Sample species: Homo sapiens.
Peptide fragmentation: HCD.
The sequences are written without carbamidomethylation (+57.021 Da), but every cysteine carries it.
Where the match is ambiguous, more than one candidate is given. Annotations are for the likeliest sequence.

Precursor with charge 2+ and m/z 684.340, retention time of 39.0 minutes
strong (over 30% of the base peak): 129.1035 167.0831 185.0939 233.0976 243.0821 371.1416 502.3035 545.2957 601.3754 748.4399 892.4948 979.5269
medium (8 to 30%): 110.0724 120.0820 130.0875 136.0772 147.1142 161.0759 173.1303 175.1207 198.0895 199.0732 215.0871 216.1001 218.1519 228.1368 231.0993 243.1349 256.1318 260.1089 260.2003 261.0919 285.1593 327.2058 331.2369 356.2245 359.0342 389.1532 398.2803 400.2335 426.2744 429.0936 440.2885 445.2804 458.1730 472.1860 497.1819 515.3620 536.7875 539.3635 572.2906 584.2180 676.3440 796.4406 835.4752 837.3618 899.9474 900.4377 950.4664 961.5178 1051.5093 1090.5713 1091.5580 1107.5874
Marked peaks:
ion	m/z
y1	147.1142
y2	218.1519
y3	331.2369
y4	445.2804
y5	502.3035
y6	601.3754
y7	748.4399
y8	835.4752
y9	892.4948
y10	979.5269
y11	1107.5874
b2	261.0919
b3	389.1532
y1-H2O	129.1035
y1-NH3	130.0875
y10-H2O	961.5178
y11-NH3	1090.5713
y11-H2O²⁺	545.2957
b2-H2O	243.0821
b3-H2O	371.1416
b4-H2O	458.1730
a2	233.0976
internal QS-H2O	198.0895
internal QS	216.1001
internal NL	228.1368
internal MQ	260.1089
internal GNL	285.1593
imm F	120.0820
Candidate peptides:
- EMQSGSFVGNLAK | very strong
Modified residues: none | Chemical formula: C58H94N16O20S | Calculated mass: 1366.6551 Da | Order not shown by the fragments: E1-M2